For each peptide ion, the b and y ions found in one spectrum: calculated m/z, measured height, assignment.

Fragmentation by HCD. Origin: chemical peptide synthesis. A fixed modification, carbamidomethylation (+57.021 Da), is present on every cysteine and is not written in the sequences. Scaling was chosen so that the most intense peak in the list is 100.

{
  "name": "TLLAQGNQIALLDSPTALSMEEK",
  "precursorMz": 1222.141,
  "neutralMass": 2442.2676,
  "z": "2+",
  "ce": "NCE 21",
  "productMz": [147.11,215.14,276.16,328.22,399.26,405.20,527.32,536.24,584.34,623.27,698.38,736.35,807.39,809.42,826.44,939.53,1005.49,1010.56,1023.01,1058.53,1092.52,1115.08,1123.65,1207.55,1236.73,1320.64,1351.76,1433.72,1438.79,1504.76,1617.84,1636.89,1707.93,1745.90,1859.94,1916.96],
  "y": [4,6,12,12,12,16,22,14,5,70,10,27,14,15,24,75,63,45,25,42,69,25,58,100,48,92,37,49,22,88,22,4,6,8,7,17],
  "assignment": ["y1+","b2+","y2+","b3+","b4+","y3+","b5+","y4+","b6+","y5+","b7+","y6+","y7+","y15++","b8+","b9+","y9+","b10+","y19++","y20++","y10+","y21++","b11+","y11+","b12+","y12+","b13+","y13+","b14+","y14+","y15+","b16+","b17+","y16+","y17+","y18+"]
}

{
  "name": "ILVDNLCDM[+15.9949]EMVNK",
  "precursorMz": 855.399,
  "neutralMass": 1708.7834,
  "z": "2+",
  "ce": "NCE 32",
  "productMz": [147.11,227.18,261.16,326.24,360.22,441.27,491.26,521.70,555.31,578.25,620.31,668.40,692.78,767.34,882.37,1042.40,1155.48,1219.53,1269.53,1350.57,1384.55,1483.62],
  "y": [15,100,50,6,21,6,19,2,9,3,9,5,1,14,17,46,14,2,12,2,28,16],
  "assignment": ["y1+","b2+","y2+","b3+","y3+","b4+","y4+","y8++","b5+","y9++","y5+","b6+","y11++","y6+","y7+","y8+","y9+","b10+","y10+","b11+","y11+","y12+"]
}

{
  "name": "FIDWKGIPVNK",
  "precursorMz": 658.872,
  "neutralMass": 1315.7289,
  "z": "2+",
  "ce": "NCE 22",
  "productMz": [147.11,261.16,376.19,457.28,471.28,528.80,562.27,585.34,627.38,690.36,747.38,755.48,860.47,941.56,1056.59,1170.63],
  "y": [20,49,45,100,30,77,15,8,53,14,6,27,86,27,70,17],
  "assignment": ["y1+","b2+","b3+","y4+","y8++","b9++","b4+","y10++","y6+","b5+","b6+","y7+","b7+","y8+","b9+","b10+"]
}